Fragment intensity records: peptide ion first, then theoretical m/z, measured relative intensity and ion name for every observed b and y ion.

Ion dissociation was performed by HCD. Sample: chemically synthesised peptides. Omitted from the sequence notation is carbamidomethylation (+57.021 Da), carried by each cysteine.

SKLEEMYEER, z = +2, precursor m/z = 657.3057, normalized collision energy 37
[175.1190,34] "y1"
[216.1343,42] "b2"
[304.1616,34] "y2"
[329.2183,20] "b3"
[433.2041,6] "y3"
[458.2609,4] "b4"
[587.3035,1] "b5"
[596.2675,17] "y4"
[613.7897,3] "y9²⁺"
[727.3079,37] "y5"
[856.3505,45] "y6"
[985.3931,78] "y7"
[1098.4772,100] "y8"

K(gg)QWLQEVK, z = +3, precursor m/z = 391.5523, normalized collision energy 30
[147.1128,69] "y1"
[246.1812,61] "y2"
[252.1448,4] "y4²⁺"
[371.2037,60] "b2"
[375.2238,24] "y3"
[464.2378,4] "b6²⁺"
[503.2824,100] "y4"
[557.2831,63] "b3"
[616.3665,86] "y5"
[670.3671,9] "b4"
[802.4457,48] "y6"

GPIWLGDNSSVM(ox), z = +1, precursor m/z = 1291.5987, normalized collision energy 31
[155.0815,34] "b2"
[166.0532,49] "y1"
[265.1216,57] "y2"
[268.1656,53] "b3"
[439.1857,31] "y4"
[454.2449,81] "b4"
[567.3289,100] "b5"
[725.2770,39] "y7"
[739.3774,32] "b7"
[838.3611,47] "y8"
[853.4203,21] "b8"
[940.4523,24] "b9"
[1024.4404,33] "y9"
[1027.4844,19] "b10"

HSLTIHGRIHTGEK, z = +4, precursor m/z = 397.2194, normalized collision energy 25
[147.1128,24] "y1"
[225.0982,14] "b2"
[333.1768,5] "y3"
[338.1823,10] "b3"
[345.1901,10] "b6²⁺"
[345.5212,62] "y9³⁺"
[383.2159,5] "y10³⁺"
[384.8843,10] "b10³⁺"
[416.8984,5] "y11³⁺"
[418.5669,5] "b11³⁺"
[434.2245,10] "y4"
[437.5741,19] "b12³⁺"
[439.2299,38] "b4"
[449.2487,71] "y8²⁺"
[454.5931,10] "y12³⁺"
[480.5883,71] "b13³⁺"
[483.6038,29] "y13³⁺"
[517.7781,100] "y9²⁺"
[552.3140,14] "b5"
[574.3202,10] "y10²⁺"
[576.8229,10] "b10²⁺"
[624.8440,29] "y11²⁺"

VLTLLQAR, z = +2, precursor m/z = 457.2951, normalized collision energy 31
[175.1190,5] "y1"
[213.1598,19] "b2"
[246.1561,3] "y2"
[314.2074,5] "b3"
[374.2146,11] "y3"
[487.2987,34] "y4"
[600.3828,25] "y5"
[701.4304,100] "y6"
[814.5145,12] "y7"

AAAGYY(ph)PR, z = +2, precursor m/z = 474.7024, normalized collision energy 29
[136.0737,8] "Imm-Y"
[143.0815,51] "b2"
[175.1190,4] "y1"
[214.1186,7] "b3"
[271.1401,3] "b4"
[272.1717,21] "y2"
[339.6360,20] "y4²⁺"
[368.1467,29] "y5²⁺"
[403.6653,29] "y6²⁺"
[439.1838,1] "y7²⁺"
[515.2014,24] "y3"
[678.2647,33] "y4"
[735.2862,100] "y5"
[806.3233,82] "y6"
[877.3604,5] "y7"

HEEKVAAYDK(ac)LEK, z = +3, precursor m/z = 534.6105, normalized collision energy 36
[147.1128,30] "y1"
[262.6268,3] "b4²⁺"
[267.1088,81] "b2"
[276.1554,22] "y2"
[312.1610,30] "b5²⁺"
[347.6796,31] "b6²⁺"
[383.1981,7] "b7²⁺"
[389.2395,28] "y3"
[396.1514,32] "b3"
[419.2213,13] "y6²⁺"
[454.7398,2] "y7²⁺"
[464.7298,3] "b8²⁺"
[522.2433,16] "b9²⁺"
[524.2463,53] "b4"
[559.3450,51] "y4"
[607.2960,13] "b10²⁺"
[623.3148,15] "b5"
[663.8381,2] "b11²⁺"
[674.3719,78] "y5"
[694.3519,16] "b6"
[765.3890,13] "b7"
[837.4352,100] "y6"
[908.4724,84] "y7"
[928.4523,5] "b8"
[979.5095,76] "y8"
[1043.4792,8] "b9"
[1078.5779,12] "y9"
[1213.5848,2] "b10"

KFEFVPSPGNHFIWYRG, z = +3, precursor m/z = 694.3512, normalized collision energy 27
[276.1707,2] "b2"
[395.2037,1] "y3"
[405.2133,2] "b3"
[489.7509,3] "y7²⁺"
[495.2582,2] "b9²⁺"
[552.2817,2] "b4"
[581.2831,4] "y4"
[620.8091,4] "b11²⁺"
[623.8094,14] "y10²⁺"
[651.3501,7] "b5"
[667.3254,2] "y11²⁺"
[694.3433,100] "b12²⁺"
[715.8518,24] "y12²⁺"
[750.8853,1] "b13²⁺"
[765.3860,5] "y13²⁺"
[835.4349,2] "b7"
[838.9202,3] "y14²⁺"
[841.4355,6] "y6"
[843.9250,1] "b14²⁺"
[903.4415,5] "y15²⁺"
[976.9758,5] "y16²⁺"
[1103.5520,2] "b10"
[1430.6964,2] "y12"

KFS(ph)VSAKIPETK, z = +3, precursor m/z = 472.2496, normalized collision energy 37
[147.1128,24] "y1"
[237.6316,18] "y4²⁺"
[248.1605,85] "y2"
[276.1707,12] "b2"
[358.2211,3] "y6²⁺"
[377.2031,8] "y3"
[474.2558,100] "y4"
[587.3399,19] "y5"
[700.3066,3] "b6"
[715.4349,11] "y6"
[786.4720,4] "y7"
[828.4016,4] "b7"
[873.5040,6] "y8"

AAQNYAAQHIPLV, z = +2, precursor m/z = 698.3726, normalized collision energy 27
[118.0863,2] "y1"
[136.0737,2] "Imm-Y"
[143.0815,14] "b2"
[231.1703,6] "y2"
[271.1401,20] "b3"
[328.2231,100] "y3"
[385.1830,15] "b4"
[441.3072,8] "y4"
[478.2227,11] "b9²⁺"
[534.7647,11] "b10²⁺"
[548.2463,24] "b5"
[578.3661,10] "y5"
[583.2911,9] "b11²⁺"
[619.2834,7] "b6"
[627.3355,11] "y11²⁺"
[639.8331,8] "b12²⁺"
[662.8541,2] "y12²⁺"
[690.3206,4] "b7"
[706.4246,6] "y6"
[777.4617,16] "y7"
[818.3792,3] "b8"
[848.4988,28] "y8"
[955.4380,18] "b9"
[1011.5622,13] "y9"
[1068.5221,44] "b10"
[1125.6051,18] "y10"
[1253.6637,2] "y11"

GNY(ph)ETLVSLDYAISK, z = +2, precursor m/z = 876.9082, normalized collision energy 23
[147.1128,2] "y1"
[234.1448,13] "y2"
[347.2289,3] "y3"
[415.1013,14] "b3"
[418.2660,3] "y4"
[544.1439,16] "b4"
[581.3293,4] "y5"
[645.1916,9] "b5"
[696.3563,15] "y6"
[758.2756,19] "b6"
[809.4404,16] "y7"
[857.3441,24] "b7"
[896.4724,100] "y8"
[995.5408,48] "y9"
[1108.6249,21] "y10"
[1209.6725,15] "y11"
[1338.7151,3] "y12"